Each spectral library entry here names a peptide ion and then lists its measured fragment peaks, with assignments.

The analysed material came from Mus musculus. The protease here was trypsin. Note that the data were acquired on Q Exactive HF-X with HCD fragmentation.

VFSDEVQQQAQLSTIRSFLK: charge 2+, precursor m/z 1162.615
226.118; 29% | 297.155; 31% | 332.109; 25% "int(SDE)" | 428.197; 24% | 431.178; 38% "int(SDEV)"
479.177; 27% "int(FSDE)" | 514.274; 78% | 550.251; 32% "a5" | 578.245; 72% "b5" | 650.403; 48% "y5"
677.314; 42% "b6" | 763.488; 24% "y6" | 805.361; 31% | 864.532; 44% "y7" | 873.998; 31% "y15 2+"
933.421; 26% "b8" | 938.518; 38% "y16 2+" | 941.481; 31% | 951.566; 97% "y8" | 1039.555; 45% "y18 2+"
1061.494; 26% "b9" | 1064.646; 72% "y9" | 1090.843; 40% | 1091.176; 37% | 1149.558; 30%
1153.621; 38% "precursor-H2O 2+" | 1154.110; 74% "precursor-NH3 2+" | 1155.090; 44% | 1192.711; 67% "y10" | 1258.635; 34%
1263.746; 100% "y11" | 1372.656; 30% | 1373.671; 30% "b12" | 1391.803; 87% "y12" | 1422.169; 30%
1502.826; 32% "y13-NH3" | 1519.860; 100% "y13" | 1630.866; 27% | 1647.917; 98% "y14" | 1746.975; 26% "y15"
Certainty: confident, 99%